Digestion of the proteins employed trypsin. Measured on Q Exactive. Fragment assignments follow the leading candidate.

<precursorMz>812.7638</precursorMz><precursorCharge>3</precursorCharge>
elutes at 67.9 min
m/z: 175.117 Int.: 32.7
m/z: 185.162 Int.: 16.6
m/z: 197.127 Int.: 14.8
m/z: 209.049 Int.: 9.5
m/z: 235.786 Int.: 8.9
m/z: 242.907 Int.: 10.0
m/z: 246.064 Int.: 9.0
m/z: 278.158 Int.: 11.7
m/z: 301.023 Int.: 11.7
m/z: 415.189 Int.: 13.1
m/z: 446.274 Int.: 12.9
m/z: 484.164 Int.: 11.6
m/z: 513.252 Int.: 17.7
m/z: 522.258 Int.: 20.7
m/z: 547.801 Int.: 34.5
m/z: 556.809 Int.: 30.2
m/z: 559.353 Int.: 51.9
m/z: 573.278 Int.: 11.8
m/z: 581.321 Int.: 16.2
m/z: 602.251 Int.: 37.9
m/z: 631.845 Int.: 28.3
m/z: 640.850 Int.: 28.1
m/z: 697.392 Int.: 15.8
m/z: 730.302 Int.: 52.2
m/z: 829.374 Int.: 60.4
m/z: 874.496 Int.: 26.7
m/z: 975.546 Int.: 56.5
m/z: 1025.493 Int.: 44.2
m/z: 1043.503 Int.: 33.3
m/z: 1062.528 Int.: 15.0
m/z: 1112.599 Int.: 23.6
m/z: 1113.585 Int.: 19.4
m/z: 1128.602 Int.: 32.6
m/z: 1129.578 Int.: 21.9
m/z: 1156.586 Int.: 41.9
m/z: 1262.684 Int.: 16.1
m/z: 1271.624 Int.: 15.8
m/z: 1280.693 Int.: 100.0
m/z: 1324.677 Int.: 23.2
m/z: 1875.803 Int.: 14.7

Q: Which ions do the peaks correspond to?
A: 175.117 [y(1)+], 446.274 [y(4)+], 559.353 [y(5)+], 874.496 [y(8)+], 975.546 [y(9)+], 1112.599 [y(10)+], 556.809 [y(10)++], 1280.693 [y(12)+], 640.850 [y(12)++], 697.392 [y(13)++], 602.251 [b(6)+], 730.302 [b(7)+], 829.374 [b(8)+], 415.189 [b(8)++], 1043.503 [b(10)+], 522.258 [b(10)++], 1156.586 [b(11)+], 1324.677 [b(13)+], 547.801 [y(10)-H2O++], 1262.684 [y(12)-H2O+], 631.845 [y(12)-H2O++], 1025.493 [b(10)-H2O+], 513.252 [b(10)-H2O++], 1128.602 [a(11)+]

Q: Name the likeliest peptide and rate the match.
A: RGSEGDQVLTIPAHTSLDLGTLR, 0.99

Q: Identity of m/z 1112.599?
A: The peak at m/z 1112.599 is y(10)+: the last 10 residues (HTSLDLGTLR), charge 1+.